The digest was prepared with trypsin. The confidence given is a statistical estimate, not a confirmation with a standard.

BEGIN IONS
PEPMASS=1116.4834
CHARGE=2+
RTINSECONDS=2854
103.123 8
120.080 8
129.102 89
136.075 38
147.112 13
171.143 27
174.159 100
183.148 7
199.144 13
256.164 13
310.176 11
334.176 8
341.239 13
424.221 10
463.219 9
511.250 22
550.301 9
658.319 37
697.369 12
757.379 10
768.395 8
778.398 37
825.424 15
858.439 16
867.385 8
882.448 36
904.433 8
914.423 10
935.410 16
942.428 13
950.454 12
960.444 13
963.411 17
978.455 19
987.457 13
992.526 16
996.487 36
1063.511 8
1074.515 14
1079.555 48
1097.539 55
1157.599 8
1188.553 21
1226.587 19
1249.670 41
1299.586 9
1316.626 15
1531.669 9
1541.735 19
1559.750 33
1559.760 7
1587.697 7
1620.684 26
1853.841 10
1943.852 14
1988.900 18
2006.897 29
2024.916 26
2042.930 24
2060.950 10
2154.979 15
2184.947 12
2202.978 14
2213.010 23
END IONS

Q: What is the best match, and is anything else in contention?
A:
1. EACMPLPACQNSETVFSNYK: 90%

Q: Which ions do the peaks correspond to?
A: [(120.080, "immonium F"), (129.102, "y1-H2O"), (136.075, "immonium Y"), (147.112, "y1"), (310.176, "y2"), (424.221, "y3"), (511.250, "y4"), (658.319, "y5"), (757.379, "y6"), (858.439, "y7"), (1074.515, "y9"), (1188.553, "y10"), (1299.586, "y11-NH3"), (1316.626, "y11"), (1587.697, "y14")]

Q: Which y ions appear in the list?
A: y1, y2, y3, y4, y5, y6, y7, y9, y10, y11 and y14.